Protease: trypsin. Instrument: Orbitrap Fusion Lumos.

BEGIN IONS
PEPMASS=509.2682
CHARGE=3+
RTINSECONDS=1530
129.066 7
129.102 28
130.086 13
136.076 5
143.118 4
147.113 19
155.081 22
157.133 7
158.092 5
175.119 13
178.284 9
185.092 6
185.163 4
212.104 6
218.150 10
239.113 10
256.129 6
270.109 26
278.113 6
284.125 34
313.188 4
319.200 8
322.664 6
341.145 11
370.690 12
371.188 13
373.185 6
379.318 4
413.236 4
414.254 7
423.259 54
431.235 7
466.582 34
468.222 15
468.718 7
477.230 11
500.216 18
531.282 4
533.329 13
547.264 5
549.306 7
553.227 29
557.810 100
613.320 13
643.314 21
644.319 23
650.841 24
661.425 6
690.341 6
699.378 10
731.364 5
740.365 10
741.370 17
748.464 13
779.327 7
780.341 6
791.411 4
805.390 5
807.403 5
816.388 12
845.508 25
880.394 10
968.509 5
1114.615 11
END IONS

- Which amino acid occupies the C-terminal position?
  K = lysine.

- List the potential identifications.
  AGPGEPGDPSKTITAK
Confidence in the match: 99%
Other candidates: none in contention

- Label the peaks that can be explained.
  {"557.810": "y(11)²⁺", "423.259": "y(8)²⁺", "466.582": "y(14)³⁺", "284.125": "PGE internal", "553.227": "PGEPGD internal", "129.102": "y(1)-H2O", "270.109": "PGD internal", "845.508": "y(8)", "650.841": "y(13)²⁺", "155.081": "GP internal", "147.113": "y(1)", "533.329": "y(5)", "613.320": "y(12)-H2O²⁺", "748.464": "y(7)", "130.086": "y(1)-NH3", "341.145": "GPGE internal", "1114.615": "y(11)", "699.378": "y(14)²⁺", "218.150": "y(2)", "319.200": "y(3)", "414.254": "y(8)-H2O²⁺", "129.066": "b(2)", "661.425": "y(6)", "212.104": "GPG internal", "690.341": "b(15)²⁺", "185.092": "PS internal", "313.188": "PSK internal"}